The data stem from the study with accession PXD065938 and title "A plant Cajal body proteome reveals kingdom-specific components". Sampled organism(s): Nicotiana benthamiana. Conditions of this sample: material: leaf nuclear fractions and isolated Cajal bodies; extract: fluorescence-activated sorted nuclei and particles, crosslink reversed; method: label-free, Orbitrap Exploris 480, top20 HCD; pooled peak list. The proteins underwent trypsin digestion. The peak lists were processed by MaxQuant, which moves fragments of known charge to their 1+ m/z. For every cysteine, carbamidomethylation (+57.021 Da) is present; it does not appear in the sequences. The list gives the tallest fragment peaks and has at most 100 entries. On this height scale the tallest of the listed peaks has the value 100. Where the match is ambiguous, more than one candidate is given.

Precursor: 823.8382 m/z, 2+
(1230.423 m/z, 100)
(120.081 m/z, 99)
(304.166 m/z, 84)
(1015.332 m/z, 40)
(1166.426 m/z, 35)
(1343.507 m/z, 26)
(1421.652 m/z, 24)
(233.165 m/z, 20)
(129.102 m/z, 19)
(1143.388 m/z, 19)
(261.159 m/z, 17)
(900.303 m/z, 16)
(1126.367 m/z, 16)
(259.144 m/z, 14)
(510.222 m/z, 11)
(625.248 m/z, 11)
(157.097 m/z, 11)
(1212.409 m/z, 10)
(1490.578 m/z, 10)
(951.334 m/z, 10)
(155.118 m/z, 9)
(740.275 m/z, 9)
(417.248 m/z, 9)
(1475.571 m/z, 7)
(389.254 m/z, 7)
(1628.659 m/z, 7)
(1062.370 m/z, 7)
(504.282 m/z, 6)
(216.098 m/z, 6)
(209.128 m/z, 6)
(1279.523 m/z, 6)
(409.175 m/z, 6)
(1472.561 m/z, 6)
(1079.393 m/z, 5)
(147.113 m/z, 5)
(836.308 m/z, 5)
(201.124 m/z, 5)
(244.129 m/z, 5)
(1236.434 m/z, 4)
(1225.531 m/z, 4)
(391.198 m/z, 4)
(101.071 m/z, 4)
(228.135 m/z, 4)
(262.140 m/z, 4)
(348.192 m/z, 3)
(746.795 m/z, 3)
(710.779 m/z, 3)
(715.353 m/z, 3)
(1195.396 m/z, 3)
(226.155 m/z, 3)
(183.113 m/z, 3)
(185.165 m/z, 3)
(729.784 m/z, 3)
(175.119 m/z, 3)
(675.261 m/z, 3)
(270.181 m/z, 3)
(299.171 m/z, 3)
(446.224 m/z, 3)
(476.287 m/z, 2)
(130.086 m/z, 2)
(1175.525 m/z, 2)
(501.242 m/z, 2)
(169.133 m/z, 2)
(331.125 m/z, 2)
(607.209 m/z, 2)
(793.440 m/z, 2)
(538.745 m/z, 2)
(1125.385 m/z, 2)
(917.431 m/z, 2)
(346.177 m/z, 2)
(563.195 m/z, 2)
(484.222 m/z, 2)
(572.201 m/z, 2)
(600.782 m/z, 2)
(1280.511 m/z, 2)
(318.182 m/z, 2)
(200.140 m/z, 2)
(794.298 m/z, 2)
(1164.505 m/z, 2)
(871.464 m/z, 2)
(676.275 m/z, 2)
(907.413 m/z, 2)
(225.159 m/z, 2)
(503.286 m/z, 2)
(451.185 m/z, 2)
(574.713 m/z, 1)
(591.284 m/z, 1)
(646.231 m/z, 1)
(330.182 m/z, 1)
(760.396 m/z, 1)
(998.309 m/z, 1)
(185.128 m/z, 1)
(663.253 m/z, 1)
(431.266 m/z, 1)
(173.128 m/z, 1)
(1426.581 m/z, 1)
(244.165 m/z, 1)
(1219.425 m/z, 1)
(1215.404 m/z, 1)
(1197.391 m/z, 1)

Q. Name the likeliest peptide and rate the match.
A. GVFLSQDCDDTM[Oxidation]DK 99%

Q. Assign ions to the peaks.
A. [(147.113, "y1 +K"), (262.140, "y2 +D"), (409.175, "y3 +M[Oxidation]"), (510.222, "y4 +T"), (625.248, "y5 +D"), (740.275, "y6 +D"), (900.303, "y7 +C"), (1015.332, "y8 +D"), (1143.388, "y9 +Q"), (572.201, "y9^2"), (1230.423, "y10 +S"), (1343.507, "y11 +L"), (1490.578, "y12 +F"), (157.097, "b2 +GV"), (304.166, "b3 +F"), (417.248, "b4 +L"), (504.282, "b5 +S"), (130.086, "y1-NH3"), (244.129, "y2-H2O"), (446.224, "y4-CH4SO"), (676.275, "y6-CH4SO"), (836.308, "y7-CH4SO"), (951.334, "y8-CH4SO"), (998.309, "y8-NH3"), (1079.393, "y9-CH4SO"), (1125.385, "y9-H2O"), (1126.367, "y9-NH3"), (563.195, "y9-H2O^2"), (1166.426, "y10-CH4SO"), (1212.409, "y10-H2O"), (607.209, "y10-NH3^2"), (663.253, "y11-H2O^2"), (1426.581, "y12-CH4SO"), (1472.561, "y12-H2O"), (129.102, "a2"), (389.254, "a4"), (476.287, "a5"), (173.128, "internal LS-CO"), (183.113, "internal LS-H2O"), (201.124, "internal LS"), (216.098, "internal SQ"), (233.165, "internal FL-CO"), (261.159, "internal FL"), (330.182, "internal FLS-H2O"), (331.125, "internal SQD"), (348.192, "internal FLS"), (101.071, "immonium Q"), (120.081, "immonium F")]

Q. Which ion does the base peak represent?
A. That peak, m/z 1230.423, is y10: the last 10 residues (SQDCDDTMDK), charge 1+.